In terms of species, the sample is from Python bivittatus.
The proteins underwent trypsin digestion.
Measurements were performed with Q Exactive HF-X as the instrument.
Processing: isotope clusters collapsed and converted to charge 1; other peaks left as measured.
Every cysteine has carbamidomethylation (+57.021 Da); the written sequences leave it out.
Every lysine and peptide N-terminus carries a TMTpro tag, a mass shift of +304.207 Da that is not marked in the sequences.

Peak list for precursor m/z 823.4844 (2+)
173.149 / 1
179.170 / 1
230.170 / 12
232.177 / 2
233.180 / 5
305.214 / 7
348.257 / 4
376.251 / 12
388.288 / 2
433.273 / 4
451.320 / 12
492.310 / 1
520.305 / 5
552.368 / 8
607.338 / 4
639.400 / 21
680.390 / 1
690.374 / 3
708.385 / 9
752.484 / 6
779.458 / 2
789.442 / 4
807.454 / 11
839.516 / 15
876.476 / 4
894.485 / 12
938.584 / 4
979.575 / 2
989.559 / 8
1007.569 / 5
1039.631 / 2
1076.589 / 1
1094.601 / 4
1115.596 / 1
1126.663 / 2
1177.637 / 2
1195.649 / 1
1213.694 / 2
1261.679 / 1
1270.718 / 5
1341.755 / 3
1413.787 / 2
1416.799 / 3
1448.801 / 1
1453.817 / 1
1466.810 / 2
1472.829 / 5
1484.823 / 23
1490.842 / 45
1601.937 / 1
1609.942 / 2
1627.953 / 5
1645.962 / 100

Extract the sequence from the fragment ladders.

Precursor m/z 823.4844, charge 2+, neutral mass 1644.954 Da.

The y series goes from the C-terminus, and its starting value is water plus a proton (19.018):
y1 451.320: +432.302 = K(+304.21)
y2 552.368: +101.048 = T
y3 639.400: +87.032 = S
y4 752.484: +113.084 = L/I
y5 839.516: +87.032 = S
y6 938.584: +99.068 = V
y7 1039.631: +101.047 = T
y8 1126.663: +87.032 = S
y9 1213.694: +87.031 = S
y10 1270.718: +57.024 = G
Difference between MH+ and the last y ion: 375.24 = A with the terminal +304.21

The b series is read from the N-terminus and starts from a proton (1.007):
b1 376.251: +375.244 = A with the terminal +304.21
b2 433.273: +57.022 = G
b3 520.305: +87.032 = S
b4 607.338: +87.033 = S
b5 708.385: +101.047 = T
b6 807.454: +99.069 = V
b7 894.485: +87.031 = S
b8 1007.569: +113.084 = L/I
b9 1094.601: +87.032 = S
b10 1195.649: +101.048 = T
From the final b ion to the whole peptide (MH+ minus water): 432.30 = K(+304.21)

The matched sequence, AGSSTVSISTK, has a theoretical mass of 1644.954 Da. Telling L from I takes more than these masses.

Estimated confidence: near certain
Fragment annotation: 305.214 [tag ion]; 348.257 [a1]; 376.251 [b1]; 433.273 [b2]; 451.320 [y1]; 492.310 [a3]; 520.305 [b3]; 552.368 [y2]; 607.338 [b4]; 639.400 [y3]; 680.390 [a5]; 690.374 [b5-H2O]; 708.385 [b5]; 752.484 [y4]; 779.458 [a6]; 789.442 [b6-H2O]; 807.454 [b6]; 839.516 [y5]; 876.476 [b7-H2O]; 894.485 [b7]; 938.584 [y6]; 979.575 [a8]; 989.559 [b8-H2O]; 1007.569 [b8]; 1039.631 [y7]; 1076.589 [b9-H2O]; 1094.601 [b9]; 1126.663 [y8]; 1177.637 [b10-H2O]; 1195.649 [b10]; 1213.694 [y9]; 1270.718 [y10]; 1645.962 [parent]